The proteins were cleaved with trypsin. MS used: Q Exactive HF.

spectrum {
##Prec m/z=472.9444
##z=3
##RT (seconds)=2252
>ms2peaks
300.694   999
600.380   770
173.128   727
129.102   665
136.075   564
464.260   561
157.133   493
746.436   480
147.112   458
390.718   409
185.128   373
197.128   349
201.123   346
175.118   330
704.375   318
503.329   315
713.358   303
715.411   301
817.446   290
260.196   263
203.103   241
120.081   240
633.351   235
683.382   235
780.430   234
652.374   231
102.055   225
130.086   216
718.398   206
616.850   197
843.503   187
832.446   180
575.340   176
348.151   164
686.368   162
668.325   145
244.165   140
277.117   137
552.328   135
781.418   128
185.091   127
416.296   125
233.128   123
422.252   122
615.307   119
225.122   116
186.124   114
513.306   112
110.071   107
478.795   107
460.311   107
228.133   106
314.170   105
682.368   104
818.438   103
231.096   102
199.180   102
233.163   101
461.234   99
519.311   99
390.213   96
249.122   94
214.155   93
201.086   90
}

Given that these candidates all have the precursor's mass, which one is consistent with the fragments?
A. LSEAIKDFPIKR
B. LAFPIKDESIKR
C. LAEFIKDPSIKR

Option C. How many b and y ions does each candidate match? 4 for A, 6 for B and 16 for C.

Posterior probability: 0.99
Fragment ions: 300.69 y5^2+, 600.38 y5, 157.13 a2, 185.13 b2, 175.12 y1, 503.33 y4, 715.41 y6, 817.45 b7, 120.08 imm(F), 652.37 y11^2+, 102.06 imm(E), 616.85 y10^2+, 843.50 y7, 348.15 internal AEF, 552.33 y9^2+, 416.30 y3, 422.25 y7^2+, 478.80 y8^2+, 314.17 b3, 461.23 b4